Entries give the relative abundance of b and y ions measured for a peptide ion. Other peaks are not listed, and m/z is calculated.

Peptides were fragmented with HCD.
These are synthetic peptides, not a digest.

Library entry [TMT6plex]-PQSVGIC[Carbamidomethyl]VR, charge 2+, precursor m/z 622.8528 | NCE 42
175.119	999	y1
274.187	180	y2
327.223	30	b1
434.218	150	y3
455.282	280	b2
542.314	390	b3
547.302	60	y4
604.324	230	y5
641.382	290	b4
698.403	989	b5
703.392	120	y6
790.424	220	y7
811.488	420	b6
918.483	120	y8
971.518	160	b7

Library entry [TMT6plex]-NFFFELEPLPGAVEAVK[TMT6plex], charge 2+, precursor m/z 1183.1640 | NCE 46
344.213	999	b1
376.276	340	y1
475.344	110	y2
491.282	599	b2
546.381	120	y3
638.350	420	b3
675.424	50	y4
774.492	20	y5
785.418	170	b4
902.551	10	y7
914.461	220	b5
999.604	40	y8
1027.545	30	b6
1156.588	30	b7

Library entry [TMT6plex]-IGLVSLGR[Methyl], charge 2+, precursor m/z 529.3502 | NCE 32
189.135	440	y1
246.156	40	y2
343.254	529	b1
359.240	40	y3
400.276	140	b2
446.272	140	y4
513.360	300	b3
545.341	210	y5
612.428	300	b4
658.425	90	y6
699.460	360	b5
715.446	999	y7
812.544	200	b6
869.566	430	b7

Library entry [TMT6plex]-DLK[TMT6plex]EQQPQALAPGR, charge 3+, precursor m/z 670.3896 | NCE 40
175.119	420	y1
232.140	40	y2
329.193	559	y3
345.197	509	b1
400.230	310	y4
405.235	30	y8^2
408.273	200	b3^2
458.281	160	b2
472.794	450	b4^2
513.314	220	y5
536.824	579	b5^2
584.352	360	y6
600.853	809	b6^2
649.379	80	b7^2
712.410	170	y7
713.409	470	b8^2
748.927	250	b9^2
776.444	50	y12^2
805.469	90	b10^2
809.463	999	y8
815.539	60	b3
832.986	190	y13^2
840.988	30	b11^2
889.514	20	b12^2
918.025	130	b13^2
937.521	130	y9
944.582	80	b4
1065.580	130	y10
1072.640	100	b5
1194.623	110	y11
1200.699	90	b6

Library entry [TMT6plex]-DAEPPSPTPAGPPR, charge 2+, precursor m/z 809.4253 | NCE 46
175.119	110	y1
272.172	40	y2
345.197	999	b1
369.224	130	y3
416.234	490	b2
426.246	120	y4
497.283	40	y5
545.277	589	b3
594.336	230	y6
642.330	140	b4
695.383	20	y7
792.436	120	y8
826.414	70	b6
879.468	60	y9
976.521	110	y10
1024.515	20	b8
1073.574	250	y11
1273.654	40	y13

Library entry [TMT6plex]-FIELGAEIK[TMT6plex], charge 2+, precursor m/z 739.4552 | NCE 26
376.276	709	y1
377.239	729	b1
489.360	629	y2
490.323	559	b2
618.402	280	y3
619.365	949	b3
689.440	300	y4
732.449	859	b4
746.461	999	y5
789.471	270	b5
859.545	739	y6
988.588	639	y7
989.551	709	b7
1101.672	549	y8
1102.635	519	b8

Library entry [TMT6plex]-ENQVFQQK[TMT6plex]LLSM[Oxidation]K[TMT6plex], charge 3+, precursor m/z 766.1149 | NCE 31
359.213	333	b1
376.276	500	y1
597.388	166	y6^2
601.314	333	b3
610.343	500	y3
661.418	166	y7^2
700.383	333	b4
723.427	333	y4
725.447	166	y8^2
730.917	833	b8^2
787.459	999	b9^2
798.981	166	y9^2
836.511	166	y5
844.001	833	b10^2
847.451	166	b5
887.517	333	b11^2
969.566	333	y12^2
975.510	166	b6

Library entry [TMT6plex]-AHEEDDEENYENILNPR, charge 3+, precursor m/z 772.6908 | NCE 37
175.119	160	y1
219.637	70	b2^2
272.172	470	y2
284.158	160	b3^2
301.207	140	b1
348.679	200	b4^2
386.215	310	y3
406.193	340	b5^2
438.266	420	b2
463.706	999	b6^2
499.299	440	y4
528.228	500	b7^2
567.309	250	b3
592.749	420	b8^2
612.383	160	y5
649.770	270	b9^2
696.351	120	b4
726.426	460	y6
731.302	70	b10^2
811.378	140	b5
855.468	440	y7
926.405	290	b6
1018.532	170	y8
1055.448	90	b7
1132.575	100	y9
1184.490	90	b8
1298.533	70	b9